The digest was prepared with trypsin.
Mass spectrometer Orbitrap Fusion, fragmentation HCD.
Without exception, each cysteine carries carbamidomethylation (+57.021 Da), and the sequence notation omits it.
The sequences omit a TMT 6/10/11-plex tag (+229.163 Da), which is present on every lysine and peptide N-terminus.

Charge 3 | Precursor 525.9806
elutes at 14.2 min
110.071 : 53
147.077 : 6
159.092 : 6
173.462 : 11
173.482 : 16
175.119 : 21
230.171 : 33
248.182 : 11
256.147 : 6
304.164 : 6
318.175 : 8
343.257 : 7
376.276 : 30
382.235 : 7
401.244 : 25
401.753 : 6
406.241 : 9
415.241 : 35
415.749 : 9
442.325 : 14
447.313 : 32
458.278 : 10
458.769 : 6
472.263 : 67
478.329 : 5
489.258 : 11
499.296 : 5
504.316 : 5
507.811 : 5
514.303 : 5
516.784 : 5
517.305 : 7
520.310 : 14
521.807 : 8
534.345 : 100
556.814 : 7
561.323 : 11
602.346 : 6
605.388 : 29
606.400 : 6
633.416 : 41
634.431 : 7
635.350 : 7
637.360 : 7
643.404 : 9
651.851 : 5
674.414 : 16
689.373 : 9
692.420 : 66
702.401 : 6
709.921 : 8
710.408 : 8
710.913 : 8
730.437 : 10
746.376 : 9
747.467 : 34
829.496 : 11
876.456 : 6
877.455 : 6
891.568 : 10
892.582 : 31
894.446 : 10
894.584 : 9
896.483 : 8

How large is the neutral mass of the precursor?
Taking the proton mass 1.00728 off the m/z and then multiplying by 3 gives 1574.920 Da.

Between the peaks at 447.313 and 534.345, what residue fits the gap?
Observed 87.032, residue mass 87.032, matched to serine (S).

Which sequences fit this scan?
LVYSHNVSAK
Chance of being right: 99%

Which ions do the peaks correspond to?
y3 534.345, b6^2 472.263, b4 692.420, immonium H 110.071, y4 633.416, b5^2 415.241, y5 747.467, tag ion 230.171, y2 447.313, y1 376.276, b3 605.388, b4-18 674.414, b2 442.325, precursor-17^3 520.310, y5-17 730.437, b5-18^2 406.241, b7^2 521.807, b1 343.257

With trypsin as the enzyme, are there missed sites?
Zero missed sites.

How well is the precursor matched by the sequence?
The calculated m/z comes out at 525.9802, for an error of +0.9 ppm.

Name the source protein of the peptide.
Uncharacterized protein (CHLRE_01g013700v5, A8HPF4), residues 191 to 200.